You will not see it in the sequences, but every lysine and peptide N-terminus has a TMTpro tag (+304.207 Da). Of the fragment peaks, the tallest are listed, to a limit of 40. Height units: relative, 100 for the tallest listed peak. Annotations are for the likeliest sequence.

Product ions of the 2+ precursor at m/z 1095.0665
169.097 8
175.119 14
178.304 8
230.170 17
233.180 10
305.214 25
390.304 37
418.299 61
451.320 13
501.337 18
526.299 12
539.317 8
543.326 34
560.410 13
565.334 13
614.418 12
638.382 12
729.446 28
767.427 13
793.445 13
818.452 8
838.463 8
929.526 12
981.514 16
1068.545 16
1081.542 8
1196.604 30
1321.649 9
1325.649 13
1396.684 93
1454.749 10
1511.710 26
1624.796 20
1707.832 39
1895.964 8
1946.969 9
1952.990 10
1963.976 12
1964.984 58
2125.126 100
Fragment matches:
- int. PA, 169.10
- y1, 175.12
- intact tag, 305.21
- a1, 390.30
- b1, 418.30
- b2-CH4SO, 501.34
- y5-NH3, 526.30
- y5, 543.33
- b2, 565.33
- b3-CH4SO, 614.42
- b4-CH4SO, 729.45
- b4, 793.45
- y7, 818.45
- b6-CH4SO, 929.53
- y8, 981.51
- y9, 1068.55
- y10, 1196.60
- y11, 1325.65
- y12, 1396.68
- b10-CH4SO, 1454.75
- y13, 1511.71
- y14, 1624.80
- y15-CH4SO, 1707.83
Candidates:
  LM[+15.9949]IDAEQSYFQPAISR (confidence 99%)
PTMs: oxidation on M2
Chemical formula: C91[13C]7H154N22[15N]2O30S
Calculated monoisotopic mass: 2188.1159 Da
Share of listed intensity explained: 64%
Bonds covered: 11 of 15
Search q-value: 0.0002
Protein's organism: Mus musculus
Residues whose order the peaks leave open: F10-Q11, P12-S15

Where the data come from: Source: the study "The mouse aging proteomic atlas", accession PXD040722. Taxonomy: Mus musculus. The sample: strain: C57BL/6J; genotype: wild type; mixed in run: ages 6, 15, 24 and 30 months. The enzyme used for digestion was trypsin. Instrument for these spectra: Orbitrap Fusion Lumos.